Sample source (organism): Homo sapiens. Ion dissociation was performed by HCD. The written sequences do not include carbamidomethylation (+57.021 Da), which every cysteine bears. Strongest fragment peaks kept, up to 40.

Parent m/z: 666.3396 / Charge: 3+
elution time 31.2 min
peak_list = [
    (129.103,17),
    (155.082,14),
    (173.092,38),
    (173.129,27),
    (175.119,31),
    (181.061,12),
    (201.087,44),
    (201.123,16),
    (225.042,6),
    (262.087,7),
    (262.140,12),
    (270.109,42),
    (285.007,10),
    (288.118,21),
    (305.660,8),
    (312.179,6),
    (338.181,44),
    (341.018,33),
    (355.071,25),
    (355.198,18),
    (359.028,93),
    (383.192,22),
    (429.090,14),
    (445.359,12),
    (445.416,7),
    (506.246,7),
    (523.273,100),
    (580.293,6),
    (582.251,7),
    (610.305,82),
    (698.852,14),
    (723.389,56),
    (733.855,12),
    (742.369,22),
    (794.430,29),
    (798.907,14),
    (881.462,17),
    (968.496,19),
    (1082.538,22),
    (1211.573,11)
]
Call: AESILSGKENSSALSPNHR
Confidence: confident
Mods: none
Chemical formula: C82H137N27O31
Precursor error: -0.2 ppm
Share of listed intensity explained: 67%
Precursor neutral mass: 1995.997 Da
Order not fixed by the main ion series: A1-E2, G7-K8, P16-N17
Ion assignments: a2 = 173.092 | SI-CO internal = 173.129 | y1 = 175.119 | b2 = 201.087 | SI internal = 201.123 | y4^2+ = 262.140 | b3-H2O = 270.109 | b3 = 288.118 | y5^2+ = 305.660 | y2 = 312.179 | b4-H2O = 383.192 | y4-NH3 = 506.246 | y4 = 523.273 | y5 = 610.305 | y13^2+ = 698.852 | y6 = 723.389 | y14-NH3^2+ = 733.855 | y14^2+ = 742.369 | y7 = 794.430 | y15^2+ = 798.907 | y8 = 881.462 | y9 = 968.496 | y10 = 1082.538 | y11 = 1211.573